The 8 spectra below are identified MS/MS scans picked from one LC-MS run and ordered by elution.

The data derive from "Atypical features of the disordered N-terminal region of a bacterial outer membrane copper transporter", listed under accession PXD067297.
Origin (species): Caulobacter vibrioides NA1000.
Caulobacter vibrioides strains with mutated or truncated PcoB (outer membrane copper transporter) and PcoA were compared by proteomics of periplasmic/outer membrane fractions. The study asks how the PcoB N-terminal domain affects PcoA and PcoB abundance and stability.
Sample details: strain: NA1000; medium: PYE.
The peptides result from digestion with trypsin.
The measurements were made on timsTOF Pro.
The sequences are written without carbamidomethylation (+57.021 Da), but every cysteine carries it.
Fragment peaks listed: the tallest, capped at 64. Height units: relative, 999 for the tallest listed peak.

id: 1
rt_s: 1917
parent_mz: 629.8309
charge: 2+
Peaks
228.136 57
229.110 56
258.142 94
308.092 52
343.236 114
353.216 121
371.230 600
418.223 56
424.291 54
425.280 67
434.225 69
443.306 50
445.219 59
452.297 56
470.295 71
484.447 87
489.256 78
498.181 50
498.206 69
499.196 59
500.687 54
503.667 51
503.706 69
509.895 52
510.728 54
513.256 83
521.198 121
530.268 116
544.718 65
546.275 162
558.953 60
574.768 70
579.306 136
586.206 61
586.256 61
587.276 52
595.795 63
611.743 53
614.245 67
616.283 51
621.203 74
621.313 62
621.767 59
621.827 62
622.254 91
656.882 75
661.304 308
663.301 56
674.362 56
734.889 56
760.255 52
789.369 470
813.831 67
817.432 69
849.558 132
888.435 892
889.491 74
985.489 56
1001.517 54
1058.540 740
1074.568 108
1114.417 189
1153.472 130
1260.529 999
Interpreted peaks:
418.223 y3
489.256 y4
546.275 y5
661.304 y6
789.369 y7
888.435 y8
1001.517 y9
1058.540 y10
579.306 y11^2
258.142 b3
371.230 b4
470.295 b5
353.216 b4-H2O
343.236 a4
621.313 precursor-NH3^2
228.136 internal-VQ
Candidate: TVGLVQDGAGWR (secure, 99%)
Precursor error: +0.5 ppm; Explained intensity: 48%; Source protein: Para-aminobenzoate synthetase component I (CCNA_03048, A0A0H3CAL9); Position in protein: 478-489; Residues the ladder does not order: G10-R12

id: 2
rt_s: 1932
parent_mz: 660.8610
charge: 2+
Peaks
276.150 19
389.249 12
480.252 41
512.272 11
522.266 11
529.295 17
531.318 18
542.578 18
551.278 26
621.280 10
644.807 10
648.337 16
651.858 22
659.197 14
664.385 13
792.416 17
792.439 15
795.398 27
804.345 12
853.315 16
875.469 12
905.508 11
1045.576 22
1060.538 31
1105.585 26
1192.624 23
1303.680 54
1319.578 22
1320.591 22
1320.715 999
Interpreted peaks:
480.252 y4
551.278 y5
792.416 y8
905.508 y9
1105.585 y11
1192.624 y12
529.295 b5
1045.576 b11
512.272 b5-NH3
651.858 precursor-H2O^2
1320.715 precursor
Candidate: KSAELGALAGFEK (probable, 90%)
Precursor error: -0.8 ppm; Explained intensity: 77%; Source protein: Phosphomannomutase/phosphoglucomutase (CCNA_02347, A0A0H3CAF5); Position in protein: 333-345; Residues the ladder does not order: A3-E4, G6-L8, G10-F11, E12-K13

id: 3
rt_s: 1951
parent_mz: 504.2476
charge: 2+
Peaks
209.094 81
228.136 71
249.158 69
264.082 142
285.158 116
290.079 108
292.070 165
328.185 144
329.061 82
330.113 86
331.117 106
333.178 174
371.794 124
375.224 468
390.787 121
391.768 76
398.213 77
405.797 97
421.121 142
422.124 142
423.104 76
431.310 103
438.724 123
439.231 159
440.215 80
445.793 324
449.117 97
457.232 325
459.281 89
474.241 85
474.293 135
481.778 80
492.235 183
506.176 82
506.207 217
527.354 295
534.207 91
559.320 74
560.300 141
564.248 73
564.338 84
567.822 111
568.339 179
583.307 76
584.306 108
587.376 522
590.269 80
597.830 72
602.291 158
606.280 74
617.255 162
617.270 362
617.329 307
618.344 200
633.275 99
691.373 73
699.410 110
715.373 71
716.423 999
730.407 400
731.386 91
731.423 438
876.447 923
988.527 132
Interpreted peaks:
375.224 y3
474.293 y4
587.376 y5
716.423 y6
876.447 y7
438.724 y7^2
421.121 b3
534.207 b4
633.275 b5
264.082 a2
506.207 a4
328.185 internal-LVD
457.232 internal-ELVD
Candidate: MCELVDLK (secure, 99%)
Precursor error: -2.1 ppm; Explained intensity: 38%; Source protein: Dual-specificity RNA pseudouridine synthase RluF (CCNA_00898, A0A0H3C4W2); Position in protein: 212-219; Residues the ladder does not order: D6-K8
Probable co-eluting peptide: LYLGNLDAK, 2+, precursor 503.78. Ions: y3 333.178, y5 560.300, y6 617.329, y7 730.407

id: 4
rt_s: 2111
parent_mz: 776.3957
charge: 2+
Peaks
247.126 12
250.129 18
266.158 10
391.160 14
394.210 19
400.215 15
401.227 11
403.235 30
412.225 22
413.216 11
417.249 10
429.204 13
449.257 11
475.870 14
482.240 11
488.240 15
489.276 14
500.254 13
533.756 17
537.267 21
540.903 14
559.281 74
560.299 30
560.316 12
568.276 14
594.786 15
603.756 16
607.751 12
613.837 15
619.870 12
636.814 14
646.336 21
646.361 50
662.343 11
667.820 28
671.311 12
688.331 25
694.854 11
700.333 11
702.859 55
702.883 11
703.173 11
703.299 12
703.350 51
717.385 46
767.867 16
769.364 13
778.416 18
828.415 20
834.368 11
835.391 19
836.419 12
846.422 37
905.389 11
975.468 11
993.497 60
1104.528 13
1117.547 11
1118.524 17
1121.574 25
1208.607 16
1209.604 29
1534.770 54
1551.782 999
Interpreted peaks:
417.249 y4
646.361 y7
717.385 y8
846.422 y9
993.497 y10
1121.574 y11
1208.607 y12
702.859 y14^2
559.281 b5
835.391 b7
400.215 y4-NH3
828.415 y9-H2O
488.240 y10-H2O^2
1104.528 y11-NH3
413.216 b4-H2O
975.468 b9-H2O
1117.547 b11-H2O
1118.524 b11-NH3
767.867 precursor-NH3^2
1551.782 precursor
688.331 internal-PVSQFE
Candidate: FPVSQFEASAAQAAK (secure, 99%)
Precursor error: +2.5 ppm; Explained intensity: 68%; Source protein: ArsR-family transcriptional regulator (CCNA_02957, A0A0H3CDJ3); Position in protein: 7-21; Residues the ladder does not order: P2-V3, S9-A11, Q12-K15

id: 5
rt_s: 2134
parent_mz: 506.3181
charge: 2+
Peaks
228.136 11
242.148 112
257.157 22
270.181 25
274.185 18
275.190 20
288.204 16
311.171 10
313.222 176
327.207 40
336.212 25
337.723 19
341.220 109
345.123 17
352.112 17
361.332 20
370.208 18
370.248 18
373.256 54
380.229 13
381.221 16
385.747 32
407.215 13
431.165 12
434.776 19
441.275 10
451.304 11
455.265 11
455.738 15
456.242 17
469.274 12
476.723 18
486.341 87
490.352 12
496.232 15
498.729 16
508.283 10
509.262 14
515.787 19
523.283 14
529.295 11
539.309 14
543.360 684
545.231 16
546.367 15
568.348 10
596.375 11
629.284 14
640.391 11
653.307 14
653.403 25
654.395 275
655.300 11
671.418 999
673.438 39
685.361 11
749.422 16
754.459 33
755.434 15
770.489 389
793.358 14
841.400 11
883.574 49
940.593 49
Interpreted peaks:
274.185 y2
373.256 y3
486.341 y4
543.360 y5
671.418 y6
336.212 y6^2
770.489 y7
385.747 y7^2
883.574 y8
940.593 y9
242.148 b3
341.220 b4
469.274 b5
257.157 y2-NH3
654.395 y6-NH3
508.283 b6-H2O
509.262 b6-NH3
313.222 a4
228.136 internal-VQ
270.181 internal-GLV
Candidate: AGLVQGLVVR (secure, 99%)
Precursor error: -2.0 ppm; Explained intensity: 81%; Source protein: Iron-sulfur cluster carrier protein (CCNA_02180, A0A0H3CBE0); Position in protein: 27-36; Residues the ladder does not order: V9-R10

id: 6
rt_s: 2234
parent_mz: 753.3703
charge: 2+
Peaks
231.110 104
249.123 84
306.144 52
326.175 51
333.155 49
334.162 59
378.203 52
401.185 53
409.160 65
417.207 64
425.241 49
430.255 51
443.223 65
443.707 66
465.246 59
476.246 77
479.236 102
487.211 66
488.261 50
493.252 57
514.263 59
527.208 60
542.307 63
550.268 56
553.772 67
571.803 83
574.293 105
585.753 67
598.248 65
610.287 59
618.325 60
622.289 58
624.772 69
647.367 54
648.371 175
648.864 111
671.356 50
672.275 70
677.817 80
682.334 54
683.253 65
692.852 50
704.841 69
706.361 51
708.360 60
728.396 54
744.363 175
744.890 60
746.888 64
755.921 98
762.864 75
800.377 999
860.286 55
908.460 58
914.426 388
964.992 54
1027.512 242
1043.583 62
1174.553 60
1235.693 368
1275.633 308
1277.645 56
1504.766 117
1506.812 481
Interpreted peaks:
574.293 y6
800.377 y8
914.426 y9
1027.512 y10
514.263 y10^2
1275.633 y12
479.236 b4
706.361 b6
744.363 precursor-H2O^2
493.252 internal-MTFL
Candidate: VMTFLNPEADPSGK (probable, 90%)
Precursor error: +1.9 ppm; Explained intensity: 36%; Source protein: Peptidoglycan glycosyltransferase MrdB (rodA, A0A0H3C9W3); Position in protein: 221-234; Residues the ladder does not order: V1-M2, T3-F4, P7-E8, A9-K14

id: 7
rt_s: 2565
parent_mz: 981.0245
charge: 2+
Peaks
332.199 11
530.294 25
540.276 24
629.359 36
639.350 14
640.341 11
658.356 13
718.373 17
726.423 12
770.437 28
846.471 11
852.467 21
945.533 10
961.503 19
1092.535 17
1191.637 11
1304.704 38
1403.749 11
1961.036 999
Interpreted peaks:
718.373 y6
846.471 y7
961.503 y8
1092.535 y9
1304.704 y11
1403.749 y12
852.467 y16^2
770.437 b9
540.276 b7-H2O
639.350 b8-H2O
1961.036 precursor
Candidate: SGLGTAAVIVMDKDTDLVR (probable, 90%)
Precursor error: +2.3 ppm; Explained intensity: 90%; Source protein: NADH-quinone oxidoreductase subunit F (nuoF, A0A0H3C9B9); Position in protein: 317-335; Residues the ladder does not order: S1-L3, G4-A7, D14-R19

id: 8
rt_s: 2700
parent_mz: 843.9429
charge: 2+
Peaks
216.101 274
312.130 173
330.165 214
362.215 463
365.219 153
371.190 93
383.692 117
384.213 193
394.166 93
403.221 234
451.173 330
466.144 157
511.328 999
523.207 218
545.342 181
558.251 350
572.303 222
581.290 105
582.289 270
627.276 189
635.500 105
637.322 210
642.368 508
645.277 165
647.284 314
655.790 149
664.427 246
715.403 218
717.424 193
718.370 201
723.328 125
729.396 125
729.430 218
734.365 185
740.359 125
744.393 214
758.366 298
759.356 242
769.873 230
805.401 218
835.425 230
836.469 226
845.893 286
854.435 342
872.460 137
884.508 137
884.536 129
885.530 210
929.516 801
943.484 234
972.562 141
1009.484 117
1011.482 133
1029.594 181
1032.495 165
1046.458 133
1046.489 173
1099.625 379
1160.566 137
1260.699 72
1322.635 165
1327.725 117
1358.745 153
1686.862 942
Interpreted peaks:
511.328 y5
642.368 y6
729.396 y7
929.516 y9
216.101 b3
558.251 b6
645.277 b7
758.366 b8
312.130 b4-H2O
627.276 b7-H2O
740.359 b8-H2O
854.435 b9-NH3
835.425 precursor-NH3^2
330.165 internal-ESI
365.219 internal-PPAV
Candidate: TGGNVESILSSMPPAVK (probable, 90%)
Precursor error: +3.2 ppm; Explained intensity: 33%; Source protein: Oxygen-dependent coproporphyrinogen-III oxidase (hemF, B8GZX1); Position in protein: 272-288; Residues the ladder does not order: T1-G3, N4-E6, L9-S10, P13-K17